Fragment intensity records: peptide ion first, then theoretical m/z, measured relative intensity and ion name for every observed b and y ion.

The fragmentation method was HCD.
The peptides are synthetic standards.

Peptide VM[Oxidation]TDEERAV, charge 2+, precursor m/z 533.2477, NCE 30
118.086	2	y1
247.111	25	b2
345.224	4	y3
348.159	4	b3
463.186	1	b4
474.267	9	y4
474.708	23	b8²⁺
483.713	16	y8²⁺
603.310	11	y5
718.337	20	y6
819.384	100	y7
948.409	3	b8
966.420	10	y8

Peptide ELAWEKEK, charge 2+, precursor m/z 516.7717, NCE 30
147.113	14	y1
243.134	33	b2
276.155	11	y2
314.171	8	b3
360.190	20	y5²⁺
395.708	35	y6²⁺
404.250	27	y3
452.250	16	y7²⁺
500.250	1	b4
533.293	47	y4
629.293	1	b5
719.372	57	y5
757.388	2	b6
790.409	100	y6
886.430	7	b7
903.493	4	y7

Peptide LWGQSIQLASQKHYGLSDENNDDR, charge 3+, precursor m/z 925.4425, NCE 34
175.119	78	y1
290.146	100	y2
300.171	81	b2
357.192	16	b3
405.173	7	y3
485.251	11	b4
519.216	9	y4
633.259	28	y5
717.798	19	y12²⁺
762.301	63	y6
781.845	10	y13²⁺
877.328	18	y7
889.390	11	y15²⁺
924.909	16	y16²⁺
964.360	37	y8
981.451	23	y17²⁺
1045.480	14	y18²⁺
1077.444	10	y9
1102.022	8	y19²⁺
1134.466	94	y10
1145.538	16	y20²⁺
1238.078	15	y22²⁺
1297.529	80	y11
1434.588	54	y12
1562.683	10	y13

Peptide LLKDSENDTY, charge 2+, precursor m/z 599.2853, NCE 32
182.081	100	y1
227.175	30	b2
283.129	47	y2
355.270	5	b3
398.156	1	y3
400.711	3	b7²⁺
458.225	18	b8²⁺
470.297	17	b4
508.748	10	b9²⁺
557.329	8	b5
686.372	17	b6
800.415	17	b7
915.442	57	b8
971.395	41	y8
1016.490	14	b9
1084.479	11	y9

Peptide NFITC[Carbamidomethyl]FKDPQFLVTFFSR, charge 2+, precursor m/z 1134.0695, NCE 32
175.119	5	y1
262.119	41	b2
262.151	7	y2
375.203	34	b3
409.219	10	y3
476.250	13	b4
556.288	8	y4
636.281	4	b5
657.336	22	y5
742.898	3	y12²⁺
756.404	12	y6
783.349	5	b6
816.433	4	y13²⁺
869.488	10	y7
896.448	8	y14²⁺
911.444	1	b7
946.972	13	y15²⁺
1003.498	9	b16²⁺
1016.556	8	y8
1026.471	38	b8
1077.048	2	y17²⁺
1144.615	1	y9
1241.668	100	y10
1356.695	29	y11
1484.790	11	y12
1631.858	5	y13

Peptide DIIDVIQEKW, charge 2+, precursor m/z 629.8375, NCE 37
205.097	11	y1
229.118	100	b2
333.192	44	y2
342.202	11	b3
457.229	28	b4
462.235	21	y3
556.298	9	b5
590.293	18	y4
703.377	24	y5
802.446	13	y6
917.473	28	y7
1030.557	14	y8

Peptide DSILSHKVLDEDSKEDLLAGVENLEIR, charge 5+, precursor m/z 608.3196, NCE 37
175.119	56	y1
203.066	17	b2
288.203	100	y2
316.150	28	b3
417.246	82	y3
429.234	6	b4
516.266	4	b5
530.330	39	y4
554.803	6	b10²⁺
604.627	11	b16³⁺
642.321	9	b17³⁺
644.373	69	y5
653.325	6	b6
676.838	9	b12²⁺
720.354	5	b13²⁺
773.415	48	y6
781.420	14	b7
784.402	14	b14²⁺
841.441	4	y22³⁺
848.923	6	b15²⁺
880.489	9	b8
906.437	15	b16²⁺
929.505	7	y8
962.979	10	b17²⁺
993.573	4	b9
1000.542	7	y9
1019.521	6	b18²⁺
1083.550	8	b20²⁺
1108.600	7	b10
1237.642	5	b11
1352.669	6	b12
1696.839	3	b15

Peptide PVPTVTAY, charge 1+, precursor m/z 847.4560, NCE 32
182.081	6	y1
197.128	39	b2
253.118	12	y2
294.181	5	b3
354.166	15	y3
395.229	23	b4
453.234	6	y4
494.297	16	b5
595.345	10	b6
651.335	100	y6
666.382	12	b7

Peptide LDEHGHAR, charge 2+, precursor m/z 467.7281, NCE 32
175.119	20	y1
229.118	17	b2
246.156	15	y2
289.151	76	y5²⁺
353.673	30	y6²⁺
383.215	18	y3
411.186	51	y7²⁺
440.236	100	y4
552.241	6	b5
577.295	34	y5
689.300	7	b6
706.338	20	y6
821.365	26	y7

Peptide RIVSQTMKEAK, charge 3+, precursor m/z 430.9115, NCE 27
147.113	59	y1
218.150	98	y2
343.203	21	b6²⁺
347.193	22	y3
369.261	58	b3
456.293	71	b4
475.287	69	y4
537.292	100	b9²⁺
572.811	70	b10²⁺
584.352	61	b5
606.328	68	y5
685.399	42	b6
707.376	94	y6
816.440	51	b7

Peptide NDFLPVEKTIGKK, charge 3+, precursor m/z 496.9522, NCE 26
147.113	3	y1
230.077	18	b2
332.229	2	y3
377.146	8	b3
445.313	1	y4
451.787	1	y8²⁺
500.314	100	y9²⁺
546.361	2	y5
556.856	32	y10²⁺
630.390	37	y11²⁺
687.903	16	y12²⁺
803.499	2	y7
999.620	5	y9

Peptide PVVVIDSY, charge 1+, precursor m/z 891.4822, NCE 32
182.081	3	y1
197.128	46	b2
269.113	4	y2
296.197	100	b3
384.140	3	y3
395.265	52	b4
508.349	9	b5
596.293	2	y5
623.376	12	b6
710.408	2	b7

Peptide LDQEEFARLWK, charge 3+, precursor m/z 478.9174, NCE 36
147.113	48	y1
229.118	30	b2
301.692	2	y4²⁺
333.192	36	y2
337.211	7	y5²⁺
357.177	5	b3
410.745	19	y6²⁺
446.276	10	y3
475.266	10	y7²⁺
539.788	10	y8²⁺
602.377	26	y4
603.817	8	y9²⁺
661.330	20	y10²⁺
673.414	61	y5
820.483	100	y6
949.525	85	y7
989.469	15	b8
1078.568	74	y8